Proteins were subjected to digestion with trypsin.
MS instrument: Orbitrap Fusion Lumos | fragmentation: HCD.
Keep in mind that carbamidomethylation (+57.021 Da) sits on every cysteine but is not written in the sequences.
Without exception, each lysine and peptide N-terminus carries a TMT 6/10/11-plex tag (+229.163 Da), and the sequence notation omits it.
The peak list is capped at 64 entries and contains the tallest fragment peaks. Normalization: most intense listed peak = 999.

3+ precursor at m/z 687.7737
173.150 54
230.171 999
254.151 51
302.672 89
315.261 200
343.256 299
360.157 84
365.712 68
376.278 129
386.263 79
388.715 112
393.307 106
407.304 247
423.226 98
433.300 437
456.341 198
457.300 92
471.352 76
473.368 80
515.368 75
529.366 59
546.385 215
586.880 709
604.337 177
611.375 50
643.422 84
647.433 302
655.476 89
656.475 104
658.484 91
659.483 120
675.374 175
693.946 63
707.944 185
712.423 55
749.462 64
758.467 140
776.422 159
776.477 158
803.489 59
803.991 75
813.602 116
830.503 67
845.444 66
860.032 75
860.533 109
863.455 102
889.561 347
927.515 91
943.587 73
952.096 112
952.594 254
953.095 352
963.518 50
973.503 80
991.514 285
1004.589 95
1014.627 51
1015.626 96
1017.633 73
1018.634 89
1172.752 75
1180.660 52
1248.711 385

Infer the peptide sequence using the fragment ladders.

Precursor neutral mass is 2060.299 Da (m/z 687.7737, charge state 3+).

y ions: C-terminus first, starting mass water plus a proton (19.018):
y1 376.278: +357.260 = K(+229.16)
y2 433.300: +57.022 = G
y3 546.385: +113.085 = L/I
y4 647.433: +101.048 = T
y5 776.477: +129.044 = E
y6 889.561: +113.084 = L/I
y7 1004.589: +115.028 = D
y9 1248.711: +244.122 = maybe F + P, or L/I + M; order not shown
End of the y ladder to MH+: 812.60 = a gap of unknown composition

In the b series, reading runs from the N-terminus and begins at a proton (1.007):
b1 343.256: +342.249 = L/I with the terminal +229.16
b2 456.341: +113.085 = L/I
b3 813.602: +357.261 = K(+229.16)
b ion 1172.752: +359.150 = a gap of unknown composition

So far the sequence reads LLK{244.122}DLETLGK, with masses in place of the unread parts. Mass does not tell L from I, so L stands for either.

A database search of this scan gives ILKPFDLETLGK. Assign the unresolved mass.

244.122 Da is PF, whose residues add up to 244.121.
Its calculated mass is 2060.285 Da, and the precursor gives 2060.299.

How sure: 99%
Fragment annotation:
376.278,y1
433.300,y2
546.385,y3
647.433,y4
776.477,y5
889.561,y6
1004.589,y7
1248.711,y9
803.489,y10²⁺
860.032,y11²⁺
343.256,b1
456.341,b2
813.602,b3
407.304,b3²⁺
529.366,b5²⁺
1172.752,b6
586.880,b6²⁺
643.422,b7²⁺
707.944,b8²⁺
758.467,b9²⁺
749.462,b9-H2O²⁺
315.261,a1
360.157,internal-PFD
471.352,internal-LK
230.171,whole tag
803.991,y10²⁺ M+1
860.533,y11²⁺ M+1